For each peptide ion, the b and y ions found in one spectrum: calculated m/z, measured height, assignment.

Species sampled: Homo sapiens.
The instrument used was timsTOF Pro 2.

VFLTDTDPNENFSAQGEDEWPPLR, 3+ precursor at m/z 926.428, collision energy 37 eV
385.256		46 "y3"
482.309		53 "y4"
613.794		86 "y10^2+"
649.312		57 "y11^2+"
668.388		54 "y5"
797.430		63 "y6"
993.453		100 "y17^2+"
1003.473		73 "b9"
1098.521		54 "y9"

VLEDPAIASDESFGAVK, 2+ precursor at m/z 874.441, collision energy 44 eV
213.160		37 "b2"
317.218		39 "y3"
342.202		52 "b3"
374.240		65 "y4"
457.229		45 "b4"
521.308		92 "y5"
554.282		81 "b5"
608.340		78 "y6"
625.319		13 "b6"
737.383		36 "y7"
738.403		38 "b7"
809.440		44 "b8"
852.410		58 "y8"
939.442		100 "y9"
1010.479		64 "y10"
1011.499		24 "b10"
1123.563		47 "y11"
1194.600		20 "y12"
1291.653		26 "y13"
1406.680		24 "y14"
1535.722		33 "y15"

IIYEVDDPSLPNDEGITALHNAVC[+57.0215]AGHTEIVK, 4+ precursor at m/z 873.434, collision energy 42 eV
227.175		49 "b2"
390.239		16 "b3"
488.308		47 "y4"
507.755		47 "y9^2+"
519.281		100 "b4"
618.350		28 "b5"
649.830		46 "y12^2+"
726.414		53 "y6"
733.377		33 "b6"
783.436		28 "y7"
810.420		77 "y15^2+"
848.404		54 "b7"
854.473		39 "y8"
860.944		44 "y16^2+"
945.456		34 "b8"
945.996		47 "y18^2+"
1010.518		56 "y19^2+"
1014.504		37 "y9"
1032.488		25 "b9"
1068.031		42 "y20^2+"
1113.572		18 "y10"
1125.053		43 "y21^2+"
1145.573		18 "b10"
1173.579		67 "y22^2+"
1184.609		27 "y11"
1230.121		38 "y23^2+"
1298.652		52 "y12"
1379.677		42 "y26^2+"
1437.190		33 "y27^2+"
1486.725		18 "y28^2+"

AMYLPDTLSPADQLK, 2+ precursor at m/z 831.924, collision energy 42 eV
203.085		20 "b2"
260.197		8 "y2"
366.148		100 "b3"
388.255		10 "y3"
479.232		14 "b4"
503.282		21 "y4"
574.320		8 "y5"
576.285		11 "b5"
671.372		59 "y6"
758.404		53 "y7"
792.360		6 "b7"
871.488		25 "y8"
905.444		15 "b8"
972.536		29 "y9"
992.476		6 "b9"
1087.563		26 "y10"
1089.529		21 "b10"
1184.616		87 "y11"
1297.700		14 "y12"
1460.763		9 "y13"

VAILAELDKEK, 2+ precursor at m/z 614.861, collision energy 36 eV
284.197		100 "b3"
404.250		94 "y3"
519.277		22 "y4"
632.361		35 "y5"
761.404		81 "y6"
832.441		50 "y7"
945.525		97 "y8"
1058.609		62 "y9"
1129.646		60 "y10"

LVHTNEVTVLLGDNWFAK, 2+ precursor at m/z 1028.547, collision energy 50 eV
350.219		32 "b3"
365.218		75 "y3"
551.298		50 "y4"
565.309		70 "b5"
694.352		40 "b6"
780.367		7 "y6"
793.420		65 "b7"
837.389		57 "y7"
894.468		35 "b8"
950.473		86 "y8"
993.536		100 "b9"
1063.557		62 "y9"
1106.620		52 "b10"
1162.625		40 "y10"
1219.704		45 "b11"
1263.673		54 "y11"

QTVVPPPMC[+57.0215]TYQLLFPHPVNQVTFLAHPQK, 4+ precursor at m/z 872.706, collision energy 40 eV
329.182		68 "b3"
372.224		21 "y3"
428.250		56 "b4"
509.283		100 "y4"
525.303		33 "b5"
580.320		39 "y5"
622.356		40 "b6"
693.404		46 "y6"
739.909		64 "y13^2+"
840.473		36 "y7"
856.965		72 "y15^2+"
941.520		72 "y8"
987.041		33 "y17^2+"
1010.480		60 "b9"
1040.589		41 "y9"
1043.583		20 "y18^2+"
1107.613		68 "y19^2+"
1168.647		38 "y10"
1189.144		46 "y20^2+"
1239.668		46 "y21^2+"
1274.591		26 "b11"
1402.649		44 "b12"
1433.730		47 "y24^2+"
1478.811		28 "y13"

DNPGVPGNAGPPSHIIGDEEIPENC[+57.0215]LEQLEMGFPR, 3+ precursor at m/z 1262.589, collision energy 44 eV
230.077		79 "b2"
384.151		92 "b4"
476.262		43 "y4"
483.220		100 "b5"
580.273		71 "b6"
607.302		46 "y5"
822.374		39 "b9"
849.429		45 "y7"
860.395		92 "y14^2+"
879.396		68 "b10"
1033.993		52 "b21^2+"
1106.530		58 "y9"
1147.040		76 "b23^2+"

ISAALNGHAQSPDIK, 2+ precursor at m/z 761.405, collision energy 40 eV
260.197		100 "y2"
472.277		60 "y4"
559.309		41 "y5"
687.367		66 "y6"
758.404		46 "y7"
895.463		42 "y8"
952.485		53 "y9"
1066.528		54 "y10"
1179.612		54 "y11"
1250.649		46 "y12"
1262.612		53 "b13"
1321.686		36 "y13"

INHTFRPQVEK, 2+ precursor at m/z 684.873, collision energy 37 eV
365.193		73 "b3"
466.241		63 "b4"
600.335		10 "y5"
866.463		34 "b7"
903.505		58 "y7"
1004.552		100 "y8"
1093.590		60 "b9"
1141.611		23 "y9"